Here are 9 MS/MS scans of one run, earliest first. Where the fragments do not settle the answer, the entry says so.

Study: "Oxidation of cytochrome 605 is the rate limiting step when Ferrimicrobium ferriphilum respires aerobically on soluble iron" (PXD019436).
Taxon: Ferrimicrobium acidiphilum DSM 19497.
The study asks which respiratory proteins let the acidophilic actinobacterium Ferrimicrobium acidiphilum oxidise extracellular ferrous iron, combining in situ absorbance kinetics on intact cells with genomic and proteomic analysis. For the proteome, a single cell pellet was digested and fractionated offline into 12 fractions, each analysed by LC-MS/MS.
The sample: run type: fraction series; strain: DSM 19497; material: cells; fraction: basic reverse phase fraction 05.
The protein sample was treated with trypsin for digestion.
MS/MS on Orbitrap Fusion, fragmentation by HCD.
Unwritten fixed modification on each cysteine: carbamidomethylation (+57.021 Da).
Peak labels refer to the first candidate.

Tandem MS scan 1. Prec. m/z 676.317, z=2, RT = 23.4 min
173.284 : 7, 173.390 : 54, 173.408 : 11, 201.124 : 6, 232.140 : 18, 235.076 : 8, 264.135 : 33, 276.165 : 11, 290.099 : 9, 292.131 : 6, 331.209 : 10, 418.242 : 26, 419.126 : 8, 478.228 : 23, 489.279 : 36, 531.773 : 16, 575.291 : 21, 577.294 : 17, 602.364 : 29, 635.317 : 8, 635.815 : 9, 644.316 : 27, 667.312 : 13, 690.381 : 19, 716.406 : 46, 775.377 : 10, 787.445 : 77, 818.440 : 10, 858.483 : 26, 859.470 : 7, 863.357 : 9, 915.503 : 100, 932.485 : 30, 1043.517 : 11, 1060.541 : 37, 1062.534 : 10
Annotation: {"y2 +GR": 232.140, "y3 +V": 331.209, "y4 +S": 418.242, "y5 +A": 489.279, "y6 +L": 602.364, "y7 +N": 716.406, "y8 +A": 787.445, "y9 +A": 858.483, "y10 +G": 915.503, "y11 +M[+15.9949]": 1062.534, "y11++": 531.773, "y12++ +S": 575.291, "b3 +SDS": 290.099, "b9": 863.357, "b4-H2O": 419.126, "precursor-CH4SO++": 644.316, "precursor-H2O++": 667.312, "int. SM[+15.9949]": 235.076}
Interpretation: SDSM[+15.9949]GAANLASVGR
Posterior probability: 0.99
Modified residues: oxidation on M4
Theoretical neutral mass: 1350.6198 Da

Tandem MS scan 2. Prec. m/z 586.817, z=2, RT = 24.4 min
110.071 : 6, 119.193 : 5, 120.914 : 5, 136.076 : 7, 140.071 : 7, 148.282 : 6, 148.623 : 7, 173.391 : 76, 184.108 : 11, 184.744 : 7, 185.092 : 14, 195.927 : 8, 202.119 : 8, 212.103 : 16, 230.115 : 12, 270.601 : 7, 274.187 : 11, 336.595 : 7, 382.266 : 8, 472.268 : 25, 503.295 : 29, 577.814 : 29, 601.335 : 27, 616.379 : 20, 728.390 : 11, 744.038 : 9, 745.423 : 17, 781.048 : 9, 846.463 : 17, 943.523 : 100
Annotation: {"y5": 503.295, "y6 +I": 616.379, "y7 +E": 745.423, "y8 +T": 846.463, "y9 +P": 943.523, "y9++": 472.268, "b2 +QT": 230.115, "y7-NH3": 728.390, "b2-H2O": 212.103, "a2": 202.119, "precursor-H2O++": 577.814}
Interpretation: QTPTEIASVAR
Posterior probability: 0.99
Modified residues: none
Theoretical neutral mass: 1171.6197 Da

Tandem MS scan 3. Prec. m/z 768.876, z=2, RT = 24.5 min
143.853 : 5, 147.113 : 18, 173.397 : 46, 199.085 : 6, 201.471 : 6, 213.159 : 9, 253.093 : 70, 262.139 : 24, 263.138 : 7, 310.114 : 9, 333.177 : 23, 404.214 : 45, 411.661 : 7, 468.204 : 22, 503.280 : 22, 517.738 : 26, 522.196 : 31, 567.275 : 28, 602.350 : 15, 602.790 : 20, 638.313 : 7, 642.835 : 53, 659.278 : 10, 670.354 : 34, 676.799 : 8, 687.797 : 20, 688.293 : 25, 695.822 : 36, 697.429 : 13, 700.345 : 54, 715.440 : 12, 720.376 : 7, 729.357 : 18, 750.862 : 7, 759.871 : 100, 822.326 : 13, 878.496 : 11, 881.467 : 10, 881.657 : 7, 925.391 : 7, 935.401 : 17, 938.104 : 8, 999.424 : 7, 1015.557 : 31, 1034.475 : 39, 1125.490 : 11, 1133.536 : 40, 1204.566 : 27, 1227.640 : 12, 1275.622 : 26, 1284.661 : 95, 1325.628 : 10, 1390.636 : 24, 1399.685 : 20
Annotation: {"y1 +K": 147.113, "y2 +D": 262.139, "y3 +A": 333.177, "y4 +A": 404.214, "y5 +V": 503.280, "y6 +V": 602.350, "y7 +L": 715.440, "y8 +Y": 878.496, "y9 +H": 1015.557, "y11 +PD": 1227.640, "y12 +G": 1284.661, "y12++": 642.835, "y13 +D": 1399.685, "y13++": 700.345, "b2 +HD": 253.093, "b3 +G": 310.114, "b5 +PD": 522.196, "b7 +HY": 822.326, "b7++": 411.661, "b8 +L": 935.401, "b8++": 468.204, "b9 +V": 1034.475, "b9++": 517.738, "b10 +V": 1133.536, "b10++": 567.275, "b11 +A": 1204.566, "b11++": 602.790, "b12 +A": 1275.622, "b12++": 638.313, "b13 +D": 1390.636, "b13++": 695.822, "y7-H2O": 697.429, "precursor-H2O++": 759.871, "int. LV": 213.159}
Interpretation: HDGPDHYLVVAADK
Posterior probability: 0.99
Modified residues: none
Theoretical neutral mass: 1535.7369 Da

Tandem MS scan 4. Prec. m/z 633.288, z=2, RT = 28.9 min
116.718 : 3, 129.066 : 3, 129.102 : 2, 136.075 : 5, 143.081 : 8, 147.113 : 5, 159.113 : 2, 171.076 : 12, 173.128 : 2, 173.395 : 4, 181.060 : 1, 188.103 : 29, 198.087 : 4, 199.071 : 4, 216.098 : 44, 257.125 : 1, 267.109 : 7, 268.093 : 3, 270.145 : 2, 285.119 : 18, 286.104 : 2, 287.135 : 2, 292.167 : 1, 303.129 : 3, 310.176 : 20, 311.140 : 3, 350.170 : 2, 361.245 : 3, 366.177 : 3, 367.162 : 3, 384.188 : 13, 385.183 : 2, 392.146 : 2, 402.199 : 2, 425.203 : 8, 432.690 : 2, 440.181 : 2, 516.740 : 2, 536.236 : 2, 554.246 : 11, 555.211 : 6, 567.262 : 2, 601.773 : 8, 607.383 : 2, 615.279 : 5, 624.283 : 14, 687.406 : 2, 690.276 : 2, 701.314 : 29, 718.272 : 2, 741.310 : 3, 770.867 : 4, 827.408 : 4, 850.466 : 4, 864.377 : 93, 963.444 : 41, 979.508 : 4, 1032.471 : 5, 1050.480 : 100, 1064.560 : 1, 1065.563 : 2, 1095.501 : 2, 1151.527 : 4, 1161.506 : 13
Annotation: {"y1 +K": 147.113, "y2 +Y": 310.176, "y3 +D": 425.203, "y4 +E": 554.246, "y5 +F": 701.314, "y6 +Y": 864.377, "y6++": 432.690, "y7 +V": 963.444, "y8 +S": 1050.480, "y9 +T": 1151.527, "b2 +NT": 216.098, "b3 +S": 303.129, "b4 +V": 402.199, "y1-H2O": 129.102, "y2-H2O": 292.167, "y4-H2O": 536.236, "y8-H2O": 1032.471, "y8-H2O++": 516.740, "y9-H2O++": 567.262, "b2-H2O": 198.087, "b2-NH3": 199.071, "b3-H2O": 285.119, "b3-NH3": 286.104, "b4-H2O": 384.188, "a2": 188.103, "precursor-H2O++": 624.283, "int. YF": 311.140, "int. SVY": 350.170, "int. FED": 392.146, "int. YFE": 440.181, "int. YFED": 555.211, "immonium Y": 136.075}
Interpretation: NTSVYFEDYK
Posterior probability: 0.99
Modified residues: none
Theoretical neutral mass: 1264.5612 Da
Apparently also in the isolation window: TNAENEFVTIK [z=2] - b3 287.135, y3 361.245, y5 607.383, y7 850.466, y8 979.508

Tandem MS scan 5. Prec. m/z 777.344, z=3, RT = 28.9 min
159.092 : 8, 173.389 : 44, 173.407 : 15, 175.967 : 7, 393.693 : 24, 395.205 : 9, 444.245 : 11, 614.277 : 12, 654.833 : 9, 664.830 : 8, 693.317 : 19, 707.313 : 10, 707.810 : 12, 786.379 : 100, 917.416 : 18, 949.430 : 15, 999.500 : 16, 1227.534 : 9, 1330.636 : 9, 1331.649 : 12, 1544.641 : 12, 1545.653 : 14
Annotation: {"y6": 786.379, "y6++": 393.693, "y7 +M": 917.416, "b12": 1227.534, "b12++": 614.277, "b13++ +W": 707.313, "b14 +M": 1544.641, "immonium W": 159.092, "b13++ iso1": 707.810, "b14 iso1": 1545.653}
Interpretation: IGEVHEGAATM[+15.9949]DWMPQEQER
Posterior probability: 0.60
Lower-ranked matches: other 0.40
Apparently also in the isolation window: KSEVPVQACPANVEQMGLDEK [z=3] - b4 444.245, y8 949.430, b9 999.500, y12 1330.636

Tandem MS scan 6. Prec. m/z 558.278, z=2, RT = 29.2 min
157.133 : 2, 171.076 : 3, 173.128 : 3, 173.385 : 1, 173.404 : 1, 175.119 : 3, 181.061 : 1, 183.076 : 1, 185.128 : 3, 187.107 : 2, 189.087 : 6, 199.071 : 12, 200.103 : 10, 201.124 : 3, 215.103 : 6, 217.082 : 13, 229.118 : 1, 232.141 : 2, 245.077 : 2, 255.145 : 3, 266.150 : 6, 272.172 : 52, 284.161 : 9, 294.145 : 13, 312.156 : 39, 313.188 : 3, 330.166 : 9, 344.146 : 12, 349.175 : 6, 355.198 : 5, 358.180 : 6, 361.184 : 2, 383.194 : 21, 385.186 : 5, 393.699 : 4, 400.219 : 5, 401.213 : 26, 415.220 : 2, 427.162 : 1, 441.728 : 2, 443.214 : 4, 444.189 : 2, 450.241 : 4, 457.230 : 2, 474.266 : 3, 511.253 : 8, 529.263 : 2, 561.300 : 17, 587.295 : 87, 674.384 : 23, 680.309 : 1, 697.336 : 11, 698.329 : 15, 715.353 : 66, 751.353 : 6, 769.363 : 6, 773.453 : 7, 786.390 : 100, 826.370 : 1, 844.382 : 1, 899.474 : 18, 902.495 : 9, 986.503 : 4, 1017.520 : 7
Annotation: {"y1 +R": 175.119, "y2 +P": 272.172, "y3 +E": 401.213, "y4 +W": 587.295, "y5++ +Q": 358.180, "y6 +A": 786.390, "y6++": 393.699, "y7 +I": 899.474, "y7++": 450.241, "y8 +S": 986.503, "b2 +ES": 217.082, "b3 +I": 330.166, "b5 +AQ": 529.263, "b7 +WE": 844.382, "y2-NH3": 255.145, "y5-NH3": 698.329, "y5-H2O++": 349.175, "y6-NH3": 769.363, "y6-NH3++": 385.186, "y7-NH3++": 441.728, "b2-H2O": 199.071, "b3-H2O": 312.156, "b4-H2O": 383.194, "b5-H2O": 511.253, "b6-H2O": 697.336, "b7-H2O": 826.370, "a2": 189.087, "int. IA-CO": 157.133, "int. SI-CO": 173.128, "int. IA": 185.128, "int. AQ": 200.103, "int. SI": 201.124, "int. IAQ": 313.188, "int. SIAQ": 400.219, "int. QWE": 444.189}
Interpretation: ESIAQWEPR
Posterior probability: 0.99
Modified residues: none
Theoretical neutral mass: 1114.5407 Da
Apparently also in the isolation window: VDEVLSIEGR [z=2] - b2 215.103, y2 232.141, b3 344.146, y3 361.184, b4 443.214, y4 474.266, y5 561.300, y6 674.384, y7 773.453, y8 902.495, y9 1017.520

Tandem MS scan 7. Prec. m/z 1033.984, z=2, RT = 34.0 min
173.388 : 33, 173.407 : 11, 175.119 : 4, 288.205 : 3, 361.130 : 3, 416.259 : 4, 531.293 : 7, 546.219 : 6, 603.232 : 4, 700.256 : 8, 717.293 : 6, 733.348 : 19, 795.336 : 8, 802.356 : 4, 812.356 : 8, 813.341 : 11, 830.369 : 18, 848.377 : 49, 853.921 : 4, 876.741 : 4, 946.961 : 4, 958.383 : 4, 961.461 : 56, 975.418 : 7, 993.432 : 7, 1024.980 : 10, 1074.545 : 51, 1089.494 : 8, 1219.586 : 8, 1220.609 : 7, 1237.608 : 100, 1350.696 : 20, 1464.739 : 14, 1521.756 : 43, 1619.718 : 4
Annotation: {"y1 +R": 175.119, "y2 +I": 288.205, "y3 +Q": 416.259, "y4 +D": 531.293, "y6 +SD": 733.348, "y7 +D": 848.377, "y8 +L": 961.461, "y9 +L": 1074.545, "y10 +Y": 1237.608, "y11 +I": 1350.696, "y12 +N": 1464.739, "y13 +G": 1521.756, "y15++ +GQ": 853.921, "y17++ +AD": 946.961, "b4": 361.130, "b6 +GQ": 546.219, "b7 +G": 603.232, "b8 +N": 717.293, "b9 +I": 830.369, "b10 +Y": 993.432, "b12 +LL": 1219.586, "b8-NH3": 700.256, "b9-H2O": 812.356, "b9-NH3": 813.341, "b10-H2O": 975.418, "b11-NH3": 1089.494, "precursor-H2O++": 1024.980}
Interpretation: SSADGQGNIYLLDSDDQIR
Posterior probability: 0.99
Modified residues: none
Theoretical neutral mass: 2065.9552 Da

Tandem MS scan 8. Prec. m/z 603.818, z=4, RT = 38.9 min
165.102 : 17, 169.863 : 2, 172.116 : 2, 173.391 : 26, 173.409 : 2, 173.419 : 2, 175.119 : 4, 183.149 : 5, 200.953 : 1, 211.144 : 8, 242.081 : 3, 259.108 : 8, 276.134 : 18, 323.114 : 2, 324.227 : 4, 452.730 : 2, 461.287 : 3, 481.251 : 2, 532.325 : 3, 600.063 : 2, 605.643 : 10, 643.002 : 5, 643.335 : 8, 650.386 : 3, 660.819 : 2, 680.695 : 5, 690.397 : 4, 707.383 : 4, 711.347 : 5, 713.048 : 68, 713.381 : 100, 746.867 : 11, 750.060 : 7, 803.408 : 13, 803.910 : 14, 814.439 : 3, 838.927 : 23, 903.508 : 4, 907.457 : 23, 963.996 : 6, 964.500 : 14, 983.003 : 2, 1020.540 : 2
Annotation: {"y1 +R": 175.119, "y7++": 452.730, "y11++": 660.819, "y12++ +T": 711.347, "y13++ +A": 746.867, "y14++ +L": 803.408, "y15++ +A": 838.927, "y16++ +H": 907.457, "y17++ +I": 963.996, "y17+++": 643.002, "y18++ +L": 1020.540, "y18+++": 680.695, "y19+++ +P": 713.048, "b2 +FQ": 276.134, "b2-NH3": 259.108, "b8-NH3": 903.508, "b15-NH3++": 803.910, "int. PL-CO": 183.149, "int. PL": 211.144, "int. PLI": 324.227, "int. PLIH": 461.287, "int. PLIHA": 532.325, "y17+++ iso1": 643.335, "y19+++ iso1": 713.381}
Interpretation: FQPLIHALATLSSEDRETLDR
Posterior probability: 0.99
Modified residues: none
Theoretical neutral mass: 2411.2445 Da

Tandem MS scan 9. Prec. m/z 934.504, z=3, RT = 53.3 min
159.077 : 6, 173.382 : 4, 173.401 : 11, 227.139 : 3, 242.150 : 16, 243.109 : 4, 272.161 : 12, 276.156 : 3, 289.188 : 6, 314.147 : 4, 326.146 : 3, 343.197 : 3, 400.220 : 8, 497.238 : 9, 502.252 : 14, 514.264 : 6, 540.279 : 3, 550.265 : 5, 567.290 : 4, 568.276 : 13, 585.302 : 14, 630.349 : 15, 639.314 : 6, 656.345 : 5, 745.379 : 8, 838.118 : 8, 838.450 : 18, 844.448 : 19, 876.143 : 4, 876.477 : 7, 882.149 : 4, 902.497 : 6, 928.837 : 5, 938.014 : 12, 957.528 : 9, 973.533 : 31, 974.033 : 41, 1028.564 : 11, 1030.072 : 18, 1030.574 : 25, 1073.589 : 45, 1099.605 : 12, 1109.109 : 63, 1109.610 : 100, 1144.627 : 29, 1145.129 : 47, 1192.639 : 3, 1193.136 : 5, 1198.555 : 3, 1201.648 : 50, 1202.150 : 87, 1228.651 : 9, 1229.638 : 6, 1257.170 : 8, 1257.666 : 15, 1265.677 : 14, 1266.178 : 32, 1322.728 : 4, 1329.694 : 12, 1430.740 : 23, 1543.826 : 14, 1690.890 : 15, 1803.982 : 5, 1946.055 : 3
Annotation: {"y2 +EK": 276.156, "y4 +PE": 502.252, "y5 +K": 630.349, "y6 +D": 745.379, "y7 +V": 844.448, "y8 +I": 957.528, "y9 +A": 1028.564, "y10 +A": 1099.605, "y11 +E": 1228.651, "y12 +T": 1329.694, "y13 +T": 1430.740, "y14 +L": 1543.826, "y15 +F": 1690.890, "y16 +L": 1803.982, "y16++": 902.497, "y17++ +A": 938.014, "y18 +A": 1946.055, "y18++": 973.533, "y19++ +I": 1030.072, "y20++ +S": 1073.589, "y21++ +A": 1109.109, "y22++ +A": 1144.627, "y23++ +N": 1201.648, "y24++ +Q": 1265.677, "b2 +SA": 159.077, "b3 +L": 272.161, "b4 +Q": 400.220, "b5 +N": 514.264, "b6 +A": 585.302, "b7 +A": 656.345, "y23-H2O++": 1192.639, "y23-NH3++": 1193.136, "y24-NH3++": 1257.170, "b5-NH3": 497.238, "b6-H2O": 567.290, "b6-NH3": 568.276, "b7-NH3": 639.314, "b9-H2O": 838.450, "precursor-NH3+++": 928.837, "int. LQ": 242.150, "int. QN": 243.109, "int. QNA": 314.147, "int. VDK": 343.197, "y18++ iso1": 974.033, "y19++ iso1": 1030.574, "y21++ iso1": 1109.610, "y22++ iso1": 1145.129, "y23++ iso1": 1202.150, "y24-NH3++ iso1": 1257.666, "y24++ iso1": 1266.178}
Interpretation: SALQNAASIAALFLTTEAAIVDKPEEK
Posterior probability: 0.99
Modified residues: none
Theoretical neutral mass: 2800.4858 Da